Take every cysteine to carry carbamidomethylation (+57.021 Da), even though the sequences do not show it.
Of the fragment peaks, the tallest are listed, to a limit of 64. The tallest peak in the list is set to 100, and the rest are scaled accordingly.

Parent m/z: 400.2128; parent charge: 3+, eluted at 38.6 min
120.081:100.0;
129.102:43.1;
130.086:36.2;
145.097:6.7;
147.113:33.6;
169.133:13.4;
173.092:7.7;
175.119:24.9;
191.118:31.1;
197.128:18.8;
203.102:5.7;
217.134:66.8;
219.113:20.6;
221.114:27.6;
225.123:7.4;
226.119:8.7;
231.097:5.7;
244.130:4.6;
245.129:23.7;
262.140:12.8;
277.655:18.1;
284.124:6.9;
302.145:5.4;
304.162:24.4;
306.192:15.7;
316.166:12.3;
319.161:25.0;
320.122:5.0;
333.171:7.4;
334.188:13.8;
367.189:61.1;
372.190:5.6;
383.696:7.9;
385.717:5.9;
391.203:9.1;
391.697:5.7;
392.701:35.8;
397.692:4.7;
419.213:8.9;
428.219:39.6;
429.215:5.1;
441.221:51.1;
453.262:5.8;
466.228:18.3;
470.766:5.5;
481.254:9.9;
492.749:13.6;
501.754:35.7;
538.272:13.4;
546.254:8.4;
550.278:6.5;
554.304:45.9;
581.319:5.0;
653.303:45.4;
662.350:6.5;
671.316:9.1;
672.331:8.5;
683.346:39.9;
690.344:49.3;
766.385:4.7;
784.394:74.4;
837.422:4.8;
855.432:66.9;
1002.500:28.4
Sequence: VPFATELHER (very strong)
Mods: none | Chemical formula: C54H83N15O16 | Precursor error: +2.0 ppm | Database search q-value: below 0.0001 | Protein's organism: Homo sapiens | Observed mass: 1197.617 Da | Termini: one end was not made by the enzyme | Residues whose order the peaks leave open: none
Labelled peaks: 175.119 y1; 304.162 y2; 441.221 y3; 221.114 y3 2+; 554.304 y4; 277.655 y4 2+; 683.346 y5; 784.394 y6; 392.701 y6 2+; 855.432 y7; 428.219 y7 2+; 1002.500 y8; 501.754 y8 2+; 550.278 y9 2+; 367.189 y9 3+; 197.128 b2; 333.171 y5-H2O 2+; 766.385 y6-H2O; 383.696 y6-H2O 2+; 837.422 y7-H2O; 419.213 y7-H2O 2+; 492.749 y8-H2O 2+; 169.133 a2; 145.097 AT-CO internal; 173.092 AT internal; 191.118 FA-CO internal; 203.102 TE-CO internal; 217.134 PF-CO internal; 219.113 FA internal; 231.097 TE internal; 245.129 PF internal; 316.166 PFA internal; 546.254 PFATE internal; 120.081 imm(F)

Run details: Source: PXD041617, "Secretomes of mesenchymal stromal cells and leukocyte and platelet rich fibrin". The material is from Homo sapiens. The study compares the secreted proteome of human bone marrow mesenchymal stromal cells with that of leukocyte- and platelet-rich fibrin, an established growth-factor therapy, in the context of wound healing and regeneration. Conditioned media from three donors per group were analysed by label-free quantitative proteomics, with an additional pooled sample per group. Sample conditions: material: L-PRF conditioned medium; extract: conditioned medium, 3 kDa ultrafiltration. Digestion enzyme: trypsin. Spectra were recorded on LTQ Orbitrap Elite using HCD fragmentation.